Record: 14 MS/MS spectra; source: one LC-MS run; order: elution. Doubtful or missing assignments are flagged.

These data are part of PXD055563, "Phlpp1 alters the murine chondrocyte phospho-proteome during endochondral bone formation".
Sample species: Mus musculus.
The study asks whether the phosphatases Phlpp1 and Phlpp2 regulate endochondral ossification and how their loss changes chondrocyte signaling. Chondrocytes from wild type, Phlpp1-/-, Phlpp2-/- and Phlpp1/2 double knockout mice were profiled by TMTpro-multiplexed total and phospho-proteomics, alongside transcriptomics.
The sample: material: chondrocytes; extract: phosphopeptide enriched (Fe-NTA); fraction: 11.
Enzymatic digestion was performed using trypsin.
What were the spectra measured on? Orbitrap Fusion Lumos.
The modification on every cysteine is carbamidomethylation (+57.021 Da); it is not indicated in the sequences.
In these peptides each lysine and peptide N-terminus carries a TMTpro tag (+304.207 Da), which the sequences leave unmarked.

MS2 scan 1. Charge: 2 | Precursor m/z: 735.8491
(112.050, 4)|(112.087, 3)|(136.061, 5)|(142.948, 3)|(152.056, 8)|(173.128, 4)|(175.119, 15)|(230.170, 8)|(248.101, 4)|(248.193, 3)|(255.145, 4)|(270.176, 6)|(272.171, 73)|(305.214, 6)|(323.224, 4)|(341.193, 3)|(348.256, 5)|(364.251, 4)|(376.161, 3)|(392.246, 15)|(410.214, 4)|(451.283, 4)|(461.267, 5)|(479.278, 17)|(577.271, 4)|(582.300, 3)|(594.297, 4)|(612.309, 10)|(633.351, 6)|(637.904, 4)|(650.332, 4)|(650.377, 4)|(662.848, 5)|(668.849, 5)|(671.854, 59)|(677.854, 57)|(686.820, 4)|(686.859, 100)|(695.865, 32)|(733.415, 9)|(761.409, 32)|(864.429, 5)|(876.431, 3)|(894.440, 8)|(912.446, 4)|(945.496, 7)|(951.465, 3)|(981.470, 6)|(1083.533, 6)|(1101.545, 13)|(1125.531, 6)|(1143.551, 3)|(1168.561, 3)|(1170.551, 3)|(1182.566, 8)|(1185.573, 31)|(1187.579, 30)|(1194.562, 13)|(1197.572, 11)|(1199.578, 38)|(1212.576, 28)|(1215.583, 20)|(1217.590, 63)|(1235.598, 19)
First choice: SSPGQPSSS[Phospho]PR
Match probability: 0.95
Next best: none found
Explained peaks: 112.087 -> imm(R-NH3); 175.119 -> y1; 255.145 -> y2-NH3; 272.171 -> y2; 305.214 -> whole tag; 341.193 -> y3-H3PO4; 364.251 -> a1; 392.246 -> b1; 451.283 -> a2; 461.267 -> b2-H2O; 479.278 -> b2; 612.309 -> y6-H3PO4; 633.351 -> b4; 686.859 -> p-H3PO4^2; 733.415 -> a5; 761.409 -> b5; 894.440 -> y9-H3PO4; 945.496 -> b7; 981.470 -> y10-H3PO4; 1101.545 -> b9-H3PO4

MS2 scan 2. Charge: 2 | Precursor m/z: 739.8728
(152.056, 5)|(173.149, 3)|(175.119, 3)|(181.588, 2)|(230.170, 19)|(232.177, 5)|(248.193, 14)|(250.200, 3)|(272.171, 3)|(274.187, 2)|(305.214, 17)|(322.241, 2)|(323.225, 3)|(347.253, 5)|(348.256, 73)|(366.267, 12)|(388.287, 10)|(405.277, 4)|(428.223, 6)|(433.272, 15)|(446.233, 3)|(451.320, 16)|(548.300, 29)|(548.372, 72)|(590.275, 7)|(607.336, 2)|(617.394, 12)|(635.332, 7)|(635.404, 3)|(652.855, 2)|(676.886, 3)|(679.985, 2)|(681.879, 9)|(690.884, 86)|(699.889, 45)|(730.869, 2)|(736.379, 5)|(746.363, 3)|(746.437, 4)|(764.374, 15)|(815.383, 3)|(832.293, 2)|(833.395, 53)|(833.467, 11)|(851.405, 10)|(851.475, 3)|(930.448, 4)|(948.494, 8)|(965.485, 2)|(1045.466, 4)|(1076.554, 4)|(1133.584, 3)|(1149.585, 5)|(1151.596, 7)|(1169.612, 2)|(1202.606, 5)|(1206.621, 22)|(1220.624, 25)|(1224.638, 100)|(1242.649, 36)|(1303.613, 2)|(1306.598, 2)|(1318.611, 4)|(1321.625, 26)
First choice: QDSES[Phospho]PK
Match probability: 0.99
Next best: none found
Explained peaks: 305.214 -> whole tag; 405.277 -> a1; 433.272 -> b1; 451.320 -> y1; 548.300 -> b2; 548.372 -> y2; 607.336 -> a3; 617.394 -> y3-H3PO4; 635.332 -> b3; 690.884 -> p-H3PO4^2; 730.869 -> p-H2O^2; 736.379 -> a4; 746.363 -> b4-H2O; 746.437 -> y4-H3PO4; 764.374 -> b4; 833.395 -> b5-H3PO4; 833.467 -> y5-H3PO4; 930.448 -> b6-H3PO4; 948.494 -> y6-H3PO4

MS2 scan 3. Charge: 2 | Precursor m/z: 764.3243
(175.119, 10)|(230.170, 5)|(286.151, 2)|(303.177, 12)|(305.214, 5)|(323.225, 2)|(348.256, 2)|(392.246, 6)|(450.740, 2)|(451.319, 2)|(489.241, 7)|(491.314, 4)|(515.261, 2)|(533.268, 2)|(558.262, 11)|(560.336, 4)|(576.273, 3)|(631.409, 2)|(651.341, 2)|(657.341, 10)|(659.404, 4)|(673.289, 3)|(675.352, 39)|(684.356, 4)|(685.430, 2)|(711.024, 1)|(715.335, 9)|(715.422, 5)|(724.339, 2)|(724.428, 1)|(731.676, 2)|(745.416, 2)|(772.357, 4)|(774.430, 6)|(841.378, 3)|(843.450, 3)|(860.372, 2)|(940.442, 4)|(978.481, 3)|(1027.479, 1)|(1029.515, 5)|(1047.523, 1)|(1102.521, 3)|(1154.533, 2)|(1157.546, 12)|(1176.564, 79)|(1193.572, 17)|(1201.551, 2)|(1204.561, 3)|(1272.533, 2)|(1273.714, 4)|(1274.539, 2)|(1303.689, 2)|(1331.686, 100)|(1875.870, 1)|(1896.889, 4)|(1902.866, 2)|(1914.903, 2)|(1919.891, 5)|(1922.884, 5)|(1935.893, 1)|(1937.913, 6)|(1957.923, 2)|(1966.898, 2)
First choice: SVS[Phospho]VDS[Phospho]GEQR
Match probability: 0.99
Next best: none found
Explained peaks: 175.119 -> y1; 286.151 -> y2-NH3; 303.177 -> y2; 305.214 -> whole tag; 392.246 -> b1; 489.241 -> y4; 491.314 -> b2; 558.262 -> y5-H3PO4; 560.336 -> b3-H3PO4; 659.404 -> b4-H3PO4; 673.289 -> y6-H3PO4; 715.335 -> p-H3PO4^2; 772.357 -> y7-H3PO4; 774.430 -> b5-H3PO4

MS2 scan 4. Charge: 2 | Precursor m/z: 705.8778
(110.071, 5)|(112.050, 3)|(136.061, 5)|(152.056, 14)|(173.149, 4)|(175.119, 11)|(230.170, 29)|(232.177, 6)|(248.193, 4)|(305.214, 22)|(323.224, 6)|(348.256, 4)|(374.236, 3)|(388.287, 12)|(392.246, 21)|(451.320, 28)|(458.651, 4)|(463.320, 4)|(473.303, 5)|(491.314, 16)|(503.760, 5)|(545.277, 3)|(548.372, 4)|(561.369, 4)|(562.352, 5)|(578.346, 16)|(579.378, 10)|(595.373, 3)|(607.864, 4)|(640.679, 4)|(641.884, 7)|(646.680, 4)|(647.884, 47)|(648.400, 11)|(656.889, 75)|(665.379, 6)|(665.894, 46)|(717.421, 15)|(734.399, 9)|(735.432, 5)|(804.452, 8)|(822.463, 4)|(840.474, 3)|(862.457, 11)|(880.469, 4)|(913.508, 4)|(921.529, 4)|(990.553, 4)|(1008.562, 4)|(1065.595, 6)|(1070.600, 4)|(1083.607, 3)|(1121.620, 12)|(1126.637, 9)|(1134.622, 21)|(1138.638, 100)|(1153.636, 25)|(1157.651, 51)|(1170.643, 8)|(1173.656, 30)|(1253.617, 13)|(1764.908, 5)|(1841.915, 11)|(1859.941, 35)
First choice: SVSSS[Phospho]QK
Match probability: 0.98
Next best: none found
Explained peaks: 305.214 -> whole tag; 392.246 -> b1; 451.320 -> y1; 463.320 -> a2; 473.303 -> b2-H2O; 491.314 -> b2; 561.369 -> y2-H2O; 562.352 -> y2-NH3; 578.346 -> b3; 579.378 -> y2; 648.400 -> y3-H3PO4; 656.889 -> p-H3PO4^2; 665.379 -> b4; 734.399 -> b5-H3PO4; 735.432 -> y4-H3PO4; 822.463 -> y5-H3PO4; 862.457 -> b6-H3PO4; 921.529 -> y6-H3PO4

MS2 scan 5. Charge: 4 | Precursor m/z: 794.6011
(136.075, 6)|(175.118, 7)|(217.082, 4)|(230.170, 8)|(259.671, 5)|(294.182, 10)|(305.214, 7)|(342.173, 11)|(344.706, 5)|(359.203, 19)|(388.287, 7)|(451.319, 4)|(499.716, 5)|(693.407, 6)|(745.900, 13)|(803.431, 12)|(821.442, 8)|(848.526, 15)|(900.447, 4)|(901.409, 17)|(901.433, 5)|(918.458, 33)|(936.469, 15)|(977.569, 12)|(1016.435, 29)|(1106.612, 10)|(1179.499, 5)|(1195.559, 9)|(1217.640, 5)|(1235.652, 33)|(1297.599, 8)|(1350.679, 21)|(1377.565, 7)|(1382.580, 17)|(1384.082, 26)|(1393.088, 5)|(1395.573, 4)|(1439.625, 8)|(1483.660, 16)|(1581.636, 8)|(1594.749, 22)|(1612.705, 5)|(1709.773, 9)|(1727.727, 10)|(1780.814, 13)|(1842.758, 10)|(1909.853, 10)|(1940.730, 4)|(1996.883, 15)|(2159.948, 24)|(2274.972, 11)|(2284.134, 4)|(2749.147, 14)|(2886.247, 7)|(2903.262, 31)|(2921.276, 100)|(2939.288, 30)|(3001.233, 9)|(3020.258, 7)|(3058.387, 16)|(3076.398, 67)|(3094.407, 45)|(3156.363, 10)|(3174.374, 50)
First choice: GRS[Phospho]TDDYSEADEDDEEEGKPSR
Match probability: 0.95
Next best: none found
Explained peaks: 136.075 -> imm(Y); 175.118 -> y1; 217.082 -> TD internal; 259.671 -> b2^2; 294.182 -> b3-H3PO4^2; 305.214 -> whole tag; 342.173 -> y3-NH3; 344.706 -> b4-H3PO4^2; 359.203 -> y3; 499.716 -> b6-H2O^2; 803.431 -> b5-H3PO4; 848.526 -> y5; 901.409 -> b5; 918.458 -> b6-H3PO4; 977.569 -> y6; 1016.435 -> b6; 1106.612 -> y7; 1179.499 -> b7; 1217.640 -> y8-H2O; 1235.652 -> y8; 1297.599 -> b9-H3PO4; 1350.679 -> y9; 1377.565 -> b9-H2O; 1395.573 -> b9; 1483.660 -> b11-H3PO4; 1581.636 -> b11; 1594.749 -> y11; 1612.705 -> b12-H3PO4; 1709.773 -> y12; 1727.727 -> b13-H3PO4; 1780.814 -> y13; 1842.758 -> b14-H3PO4; 1909.853 -> y14; 1940.730 -> b14; 1996.883 -> y15; 2159.948 -> y16; 2274.972 -> y17

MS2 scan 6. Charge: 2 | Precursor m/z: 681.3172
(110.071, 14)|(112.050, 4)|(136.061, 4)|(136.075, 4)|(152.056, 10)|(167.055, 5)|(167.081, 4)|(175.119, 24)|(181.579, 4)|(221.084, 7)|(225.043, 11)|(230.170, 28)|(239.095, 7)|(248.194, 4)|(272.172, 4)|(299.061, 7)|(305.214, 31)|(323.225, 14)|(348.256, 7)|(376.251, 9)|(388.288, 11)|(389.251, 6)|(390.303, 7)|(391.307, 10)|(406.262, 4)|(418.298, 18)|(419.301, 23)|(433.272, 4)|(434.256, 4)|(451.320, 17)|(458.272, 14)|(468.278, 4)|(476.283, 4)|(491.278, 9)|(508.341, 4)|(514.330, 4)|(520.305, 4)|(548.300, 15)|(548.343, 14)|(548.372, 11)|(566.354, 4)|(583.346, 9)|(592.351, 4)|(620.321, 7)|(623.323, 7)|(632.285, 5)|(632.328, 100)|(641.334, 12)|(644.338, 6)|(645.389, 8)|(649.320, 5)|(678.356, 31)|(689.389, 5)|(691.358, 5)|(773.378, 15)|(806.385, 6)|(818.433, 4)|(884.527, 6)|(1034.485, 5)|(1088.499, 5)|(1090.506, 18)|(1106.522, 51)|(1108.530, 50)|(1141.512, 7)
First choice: ADEADS[Phospho]TLR
Match probability: 0.98
Next best: none found
Explained peaks: 175.119 -> y1; 305.214 -> whole tag; 348.256 -> a1; 376.251 -> b1; 389.251 -> y3; 458.272 -> y4-H3PO4; 491.278 -> b2; 620.321 -> b3; 632.328 -> p-H3PO4^2; 644.338 -> y6-H3PO4; 691.358 -> b4; 773.378 -> y7-H3PO4; 806.385 -> b5

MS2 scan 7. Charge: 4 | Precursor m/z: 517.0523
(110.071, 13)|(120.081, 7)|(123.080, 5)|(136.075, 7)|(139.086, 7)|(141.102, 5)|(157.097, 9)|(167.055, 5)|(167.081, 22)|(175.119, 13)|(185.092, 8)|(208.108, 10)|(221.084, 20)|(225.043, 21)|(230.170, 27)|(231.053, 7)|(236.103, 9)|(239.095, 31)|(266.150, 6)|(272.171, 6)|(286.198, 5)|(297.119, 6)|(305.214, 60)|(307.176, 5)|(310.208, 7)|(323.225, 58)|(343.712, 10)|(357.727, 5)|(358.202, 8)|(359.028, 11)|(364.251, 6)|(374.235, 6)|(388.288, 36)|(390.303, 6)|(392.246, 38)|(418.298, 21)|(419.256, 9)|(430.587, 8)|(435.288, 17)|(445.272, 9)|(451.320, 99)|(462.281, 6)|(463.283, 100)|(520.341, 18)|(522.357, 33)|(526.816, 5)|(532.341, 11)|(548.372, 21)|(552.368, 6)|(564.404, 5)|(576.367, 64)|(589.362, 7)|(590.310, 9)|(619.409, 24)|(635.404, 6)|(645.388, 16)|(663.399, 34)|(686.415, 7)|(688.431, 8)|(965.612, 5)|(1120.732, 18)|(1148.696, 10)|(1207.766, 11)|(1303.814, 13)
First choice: SALSPSKS[Phospho]PAK
Match probability: 0.95
Next best: none found
Explained peaks: 157.097 -> SP-CO internal; 167.081 -> SP-H2O internal; 185.092 -> SP internal; 305.214 -> whole tag; 310.208 -> y3^2; 364.251 -> a1; 392.246 -> b1; 435.288 -> a2; 445.272 -> b2-H2O; 451.320 -> y1; 463.283 -> b2; 520.341 -> SK internal; 522.357 -> y2; 548.372 -> a3; 576.367 -> b3; 619.409 -> y3; 635.404 -> a4; 645.388 -> b4-H2O; 663.399 -> b4; 688.431 -> y4-H3PO4; 1120.732 -> y5-H3PO4; 1207.766 -> y6-H3PO4

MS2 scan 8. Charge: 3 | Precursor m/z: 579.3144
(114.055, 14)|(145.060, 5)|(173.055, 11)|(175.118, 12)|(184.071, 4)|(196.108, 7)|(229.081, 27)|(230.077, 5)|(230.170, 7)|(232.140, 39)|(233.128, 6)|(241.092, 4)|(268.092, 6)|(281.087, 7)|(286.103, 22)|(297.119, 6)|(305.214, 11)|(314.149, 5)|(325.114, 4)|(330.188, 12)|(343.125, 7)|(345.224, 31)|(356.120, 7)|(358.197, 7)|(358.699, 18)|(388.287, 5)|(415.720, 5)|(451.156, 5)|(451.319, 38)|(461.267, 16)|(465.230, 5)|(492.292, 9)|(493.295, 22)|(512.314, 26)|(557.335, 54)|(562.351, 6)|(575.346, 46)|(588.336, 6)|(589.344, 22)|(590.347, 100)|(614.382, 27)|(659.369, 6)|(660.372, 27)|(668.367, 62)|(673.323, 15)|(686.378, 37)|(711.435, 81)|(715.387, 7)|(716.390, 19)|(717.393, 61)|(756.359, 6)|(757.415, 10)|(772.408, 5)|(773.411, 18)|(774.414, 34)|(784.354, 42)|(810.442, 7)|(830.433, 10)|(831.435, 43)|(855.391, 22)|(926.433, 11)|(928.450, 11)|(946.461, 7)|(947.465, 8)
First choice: SS[Phospho]PQAAVPYK
Match probability: 0.95
Next best: none found
Explained peaks: 305.214 -> whole tag; 451.319 -> y1; 461.267 -> b2-H3PO4; 589.344 -> y8^2; 614.382 -> y2; 686.378 -> b4-H3PO4; 711.435 -> y3; 756.359 -> a4; 757.415 -> b5-H3PO4; 784.354 -> b4; 855.391 -> b5; 926.433 -> b6

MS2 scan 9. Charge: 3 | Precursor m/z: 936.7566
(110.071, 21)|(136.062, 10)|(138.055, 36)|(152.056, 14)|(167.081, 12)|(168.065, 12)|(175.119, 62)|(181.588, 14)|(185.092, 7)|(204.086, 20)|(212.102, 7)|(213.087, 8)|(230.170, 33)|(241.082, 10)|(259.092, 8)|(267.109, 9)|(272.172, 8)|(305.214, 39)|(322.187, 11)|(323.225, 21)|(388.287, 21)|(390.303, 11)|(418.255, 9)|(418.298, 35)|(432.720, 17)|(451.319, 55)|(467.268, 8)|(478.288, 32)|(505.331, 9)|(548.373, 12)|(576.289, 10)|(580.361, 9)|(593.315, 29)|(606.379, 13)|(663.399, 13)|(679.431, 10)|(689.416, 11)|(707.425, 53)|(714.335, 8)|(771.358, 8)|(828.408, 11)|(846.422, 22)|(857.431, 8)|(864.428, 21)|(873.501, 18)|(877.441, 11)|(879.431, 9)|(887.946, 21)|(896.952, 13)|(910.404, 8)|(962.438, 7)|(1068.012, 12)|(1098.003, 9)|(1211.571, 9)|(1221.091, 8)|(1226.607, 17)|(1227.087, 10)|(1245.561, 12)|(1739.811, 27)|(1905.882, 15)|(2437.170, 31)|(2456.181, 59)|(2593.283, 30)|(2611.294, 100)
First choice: LSTTPS[Phospho]PTNS[Phospho]LHEDGVDDFRR
Match probability: 0.95
Next best: none found
Explained peaks: 110.071 -> imm(H); 175.119 -> y1; 305.214 -> whole tag; 390.303 -> a1; 418.298 -> b1; 432.720 -> y7^2; 478.288 -> y3; 505.331 -> b2; 576.289 -> y4-NH3; 593.315 -> y4; 606.379 -> b3; 679.431 -> a4; 689.416 -> b4-H2O; 707.425 -> b4; 714.335 -> y12-H3PO4^2; 771.358 -> y13-H3PO4^2; 846.422 -> y7-H2O; 864.428 -> y7; 873.501 -> b6-H3PO4; 962.438 -> y8-NH3; 1245.561 -> y10; 1739.811 -> y15-H3PO4

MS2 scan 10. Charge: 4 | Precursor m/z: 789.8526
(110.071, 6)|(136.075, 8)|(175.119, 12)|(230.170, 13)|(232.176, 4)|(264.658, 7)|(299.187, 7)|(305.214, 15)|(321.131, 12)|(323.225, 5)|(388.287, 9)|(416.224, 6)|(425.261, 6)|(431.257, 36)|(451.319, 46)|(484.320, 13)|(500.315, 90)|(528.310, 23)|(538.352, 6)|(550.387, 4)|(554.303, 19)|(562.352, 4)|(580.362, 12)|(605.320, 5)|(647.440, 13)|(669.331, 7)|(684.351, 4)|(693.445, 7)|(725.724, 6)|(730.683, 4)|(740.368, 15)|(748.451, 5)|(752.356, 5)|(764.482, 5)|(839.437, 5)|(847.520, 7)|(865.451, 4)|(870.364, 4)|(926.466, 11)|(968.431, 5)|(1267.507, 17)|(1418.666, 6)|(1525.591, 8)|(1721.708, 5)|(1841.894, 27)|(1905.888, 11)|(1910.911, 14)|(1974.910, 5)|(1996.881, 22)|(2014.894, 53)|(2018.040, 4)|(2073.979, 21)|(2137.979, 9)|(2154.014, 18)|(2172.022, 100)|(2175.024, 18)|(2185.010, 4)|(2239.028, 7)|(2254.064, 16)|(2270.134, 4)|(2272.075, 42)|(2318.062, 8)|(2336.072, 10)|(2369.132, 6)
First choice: GS[Phospho]PPPTYS[Phospho]PSM[Oxidation]RPTYMSVADEHLR
Match probability: 0.90
Next best: none found
Explained peaks: 110.071 -> imm(H); 136.075 -> imm(Y); 175.119 -> y1; 305.214 -> whole tag; 425.261 -> y3; 431.257 -> b2-H3PO4; 528.310 -> b3-H3PO4; 554.303 -> y4; 669.331 -> y5; 740.368 -> y6; 839.437 -> y7; 926.466 -> y8; 1418.666 -> y12; 1721.708 -> b12-NH3; 1841.894 -> y16-CH4SO; 1905.888 -> y16; 1974.910 -> y17-H3PO4; 2137.979 -> y18-H3PO4; 2239.028 -> y19-H3PO4; 2336.072 -> y20-H3PO4

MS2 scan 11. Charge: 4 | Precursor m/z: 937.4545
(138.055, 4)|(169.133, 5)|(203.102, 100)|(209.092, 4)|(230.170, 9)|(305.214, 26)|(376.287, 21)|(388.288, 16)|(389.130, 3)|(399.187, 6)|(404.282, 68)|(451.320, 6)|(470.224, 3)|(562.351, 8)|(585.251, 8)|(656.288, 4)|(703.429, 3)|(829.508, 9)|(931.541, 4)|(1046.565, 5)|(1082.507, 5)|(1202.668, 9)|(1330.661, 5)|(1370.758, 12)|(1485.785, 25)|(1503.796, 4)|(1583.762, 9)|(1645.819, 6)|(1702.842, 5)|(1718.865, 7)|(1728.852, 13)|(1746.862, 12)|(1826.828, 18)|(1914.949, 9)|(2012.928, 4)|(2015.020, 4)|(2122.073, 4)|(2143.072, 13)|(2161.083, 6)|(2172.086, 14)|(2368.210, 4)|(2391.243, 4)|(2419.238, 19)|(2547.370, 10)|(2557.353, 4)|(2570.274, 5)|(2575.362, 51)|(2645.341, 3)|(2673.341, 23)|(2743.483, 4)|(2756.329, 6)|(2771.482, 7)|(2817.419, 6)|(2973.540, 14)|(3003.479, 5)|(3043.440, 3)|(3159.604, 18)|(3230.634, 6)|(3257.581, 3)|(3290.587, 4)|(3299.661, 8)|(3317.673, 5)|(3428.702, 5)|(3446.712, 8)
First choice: VPTTVEDRVS[Phospho]DCTPAVEKPVSDADASEPS
Match probability: 0.95
Next best: none found
Explained peaks: 203.102 -> y2; 305.214 -> whole tag; 376.287 -> a1; 389.130 -> SDAD internal; 399.187 -> PVSD internal; 404.282 -> b1; 470.224 -> PVSDA internal; 562.351 -> EK internal; 585.251 -> PVSDAD internal; 703.429 -> b4; 829.508 -> PAVEK internal; 931.541 -> b6; 1046.565 -> b7; 1202.668 -> b8; 1370.758 -> b10-H3PO4; 1485.785 -> b11-H3PO4; 1583.762 -> b11; 1645.819 -> b12-H3PO4; 1746.862 -> b13-H3PO4; 1826.828 -> b13-H2O; 1914.949 -> b15-H3PO4; 2012.928 -> b15; 2143.072 -> b17-H3PO4; 2575.362 -> b18-H3PO4; 2645.341 -> a18; 2673.341 -> b18; 2771.482 -> b20-H3PO4; 2973.540 -> b22-H3PO4; 3159.604 -> b24-H3PO4; 3230.634 -> b25-H3PO4; 3257.581 -> b24; 3317.673 -> b26-H3PO4; 3446.712 -> b27-H3PO4

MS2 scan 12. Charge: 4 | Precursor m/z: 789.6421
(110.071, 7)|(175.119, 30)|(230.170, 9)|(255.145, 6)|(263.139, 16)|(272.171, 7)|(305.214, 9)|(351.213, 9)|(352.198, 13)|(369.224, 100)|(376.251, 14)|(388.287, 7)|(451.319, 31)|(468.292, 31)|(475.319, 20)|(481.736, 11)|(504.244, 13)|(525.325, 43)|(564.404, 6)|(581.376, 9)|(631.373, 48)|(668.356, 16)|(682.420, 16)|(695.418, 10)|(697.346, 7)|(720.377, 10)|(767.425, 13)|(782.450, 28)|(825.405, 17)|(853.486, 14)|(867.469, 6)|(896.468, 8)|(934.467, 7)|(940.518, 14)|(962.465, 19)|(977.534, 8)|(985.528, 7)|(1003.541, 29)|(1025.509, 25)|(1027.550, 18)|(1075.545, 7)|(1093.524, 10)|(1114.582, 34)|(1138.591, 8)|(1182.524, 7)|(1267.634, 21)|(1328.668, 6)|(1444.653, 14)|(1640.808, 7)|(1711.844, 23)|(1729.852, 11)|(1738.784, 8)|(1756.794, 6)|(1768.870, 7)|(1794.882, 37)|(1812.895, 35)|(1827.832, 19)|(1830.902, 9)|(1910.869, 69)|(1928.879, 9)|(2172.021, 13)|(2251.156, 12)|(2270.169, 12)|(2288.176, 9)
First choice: AVSS[Phospho]PPTS[Phospho]PRPGSAATISSSASNIVPPR
Match probability: 0.65
Next best: AVS[Phospho]SPPTS[Phospho]PRPGSAATISSSASNIVPPR (confidence 0.15); AVSS[Phospho]PPT[Phospho]SPRPGSAATISSSASNIVPPR (confidence 0.10)
Localization is not certain.
Explained peaks, taking the likeliest candidate: 175.119 -> y1; 255.145 -> y2-NH3; 272.171 -> y2; 305.214 -> whole tag; 351.213 -> y3-H2O; 352.198 -> y3-NH3; 369.224 -> y3; 376.251 -> b1; 468.292 -> y4; 475.319 -> b2; 581.376 -> y5; 631.373 -> b4-H3PO4; 695.418 -> y6; 782.450 -> y7; 853.486 -> y8; 940.518 -> y9; 1027.550 -> y10; 1093.524 -> b8-H3PO4; 1114.582 -> y11; 1444.653 -> b10; 1729.852 -> b15-H3PO4; 1738.784 -> b14-H2O; 1756.794 -> b14; 1827.832 -> b15; 1830.902 -> b16-H3PO4; 1910.869 -> b16-H2O; 1928.879 -> b16

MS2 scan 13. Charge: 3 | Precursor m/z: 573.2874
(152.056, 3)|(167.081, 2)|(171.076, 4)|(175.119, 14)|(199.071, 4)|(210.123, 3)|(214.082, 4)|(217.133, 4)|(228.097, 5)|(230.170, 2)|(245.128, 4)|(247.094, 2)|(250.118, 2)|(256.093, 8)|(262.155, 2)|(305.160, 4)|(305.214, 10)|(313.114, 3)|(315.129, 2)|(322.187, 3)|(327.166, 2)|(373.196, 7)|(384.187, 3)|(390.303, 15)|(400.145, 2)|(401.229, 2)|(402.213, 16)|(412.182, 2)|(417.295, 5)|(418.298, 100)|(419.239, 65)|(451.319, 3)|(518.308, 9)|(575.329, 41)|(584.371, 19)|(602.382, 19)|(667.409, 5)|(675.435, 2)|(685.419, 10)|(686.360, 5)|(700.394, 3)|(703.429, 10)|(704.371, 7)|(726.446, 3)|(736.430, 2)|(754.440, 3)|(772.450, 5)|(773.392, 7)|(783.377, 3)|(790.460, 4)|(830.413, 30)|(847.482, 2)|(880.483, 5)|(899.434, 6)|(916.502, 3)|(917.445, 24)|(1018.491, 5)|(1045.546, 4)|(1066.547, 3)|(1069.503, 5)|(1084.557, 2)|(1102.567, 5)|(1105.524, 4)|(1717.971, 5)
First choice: LPSTSGS[Phospho]EGVPFR
Match probability: 0.99
Next best: none found
Explained peaks: 175.119 -> y1; 210.123 -> y3^2; 217.133 -> PF-CO internal; 245.128 -> PF internal; 305.160 -> y2-NH3; 305.214 -> whole tag; 322.187 -> y2; 390.303 -> a1; 401.229 -> y3-H2O; 402.213 -> y3-NH3; 418.298 -> b1; 419.239 -> y3; 518.308 -> y4; 575.329 -> y5; 584.371 -> b3-H2O; 602.382 -> b3; 675.435 -> a4; 685.419 -> b4-H2O; 686.360 -> y6-H2O; 703.429 -> b4; 704.371 -> y6; 772.450 -> b5-H2O; 773.392 -> y7-H3PO4; 790.460 -> b5; 830.413 -> y8-H3PO4; 847.482 -> b6; 916.502 -> b7-H3PO4; 917.445 -> y9-H3PO4; 1018.491 -> y10-H3PO4; 1045.546 -> b8-H3PO4; 1102.567 -> b9-H3PO4; 1105.524 -> y11-H3PO4

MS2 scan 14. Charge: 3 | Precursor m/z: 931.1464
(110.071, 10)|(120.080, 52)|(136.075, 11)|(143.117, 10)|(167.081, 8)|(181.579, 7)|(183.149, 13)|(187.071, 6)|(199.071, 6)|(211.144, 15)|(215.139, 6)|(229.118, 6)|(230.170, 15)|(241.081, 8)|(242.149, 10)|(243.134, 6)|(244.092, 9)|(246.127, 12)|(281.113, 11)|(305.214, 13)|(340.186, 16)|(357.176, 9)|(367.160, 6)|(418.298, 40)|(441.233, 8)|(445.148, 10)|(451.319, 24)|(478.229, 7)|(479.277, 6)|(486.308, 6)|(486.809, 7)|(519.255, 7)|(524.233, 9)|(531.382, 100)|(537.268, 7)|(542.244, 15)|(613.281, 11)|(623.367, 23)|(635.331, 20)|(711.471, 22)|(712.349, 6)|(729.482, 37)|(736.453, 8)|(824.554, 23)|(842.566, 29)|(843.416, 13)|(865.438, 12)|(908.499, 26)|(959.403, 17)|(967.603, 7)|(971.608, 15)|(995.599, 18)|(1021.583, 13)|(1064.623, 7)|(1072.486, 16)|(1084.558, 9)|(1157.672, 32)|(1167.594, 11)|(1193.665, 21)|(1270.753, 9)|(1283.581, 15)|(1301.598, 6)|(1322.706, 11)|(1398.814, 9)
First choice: SSSS[Phospho]PELQTLQDILGDLGDK
Match probability: 0.75
Next best: SSS[Phospho]SPELQTLQDILGDLGDK (confidence 0.25)
Localization is not certain.
Explained peaks, taking the likeliest candidate: 305.214 -> whole tag; 451.319 -> y1; 479.277 -> b2; 623.367 -> y3; 635.331 -> b4-H3PO4; 736.453 -> y4; 908.499 -> y6; 959.403 -> b6; 1021.583 -> y7; 1072.486 -> b7; 1283.581 -> b9-H2O; 1301.598 -> b9